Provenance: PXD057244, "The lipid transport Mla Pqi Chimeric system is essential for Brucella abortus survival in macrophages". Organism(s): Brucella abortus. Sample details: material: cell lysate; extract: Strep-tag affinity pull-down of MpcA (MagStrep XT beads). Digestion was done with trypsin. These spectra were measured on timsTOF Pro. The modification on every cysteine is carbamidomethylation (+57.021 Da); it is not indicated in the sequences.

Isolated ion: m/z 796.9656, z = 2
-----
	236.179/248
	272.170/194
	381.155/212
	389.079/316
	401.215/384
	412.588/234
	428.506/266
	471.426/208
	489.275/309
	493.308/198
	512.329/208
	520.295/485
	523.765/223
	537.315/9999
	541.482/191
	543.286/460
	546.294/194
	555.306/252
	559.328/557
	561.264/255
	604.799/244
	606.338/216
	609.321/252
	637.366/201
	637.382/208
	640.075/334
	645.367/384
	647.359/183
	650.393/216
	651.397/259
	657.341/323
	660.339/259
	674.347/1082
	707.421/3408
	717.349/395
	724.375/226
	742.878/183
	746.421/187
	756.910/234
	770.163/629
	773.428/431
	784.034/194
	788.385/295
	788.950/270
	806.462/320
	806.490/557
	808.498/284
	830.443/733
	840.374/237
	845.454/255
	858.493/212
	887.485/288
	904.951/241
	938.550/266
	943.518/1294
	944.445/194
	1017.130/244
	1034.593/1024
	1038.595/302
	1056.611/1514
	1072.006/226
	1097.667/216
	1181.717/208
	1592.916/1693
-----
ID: LLGQFDLVGIPPAPR, 0.99
PTMs: none | Molecular formula: C75H121N19O19 | Calculated monoisotopic mass: 1591.9086 Da | Intensity explained: 61% | Bond coverage: 7 of 14 | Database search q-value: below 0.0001 | Species: Brucella abortus | Precursor neutral mass: 1591.917 Da | Order not fixed by the main ion series: L1-F5, P11-A13, P14-R15
Peak assignments:
y2 272.17
y5-NH3 520.30
y5 537.32
b5 559.33
y6 650.39
b6 674.35
y7 707.42
y8 806.49
b9 943.52
y10 1034.59
b10-H2O 1038.60
b10 1056.61
p 1592.92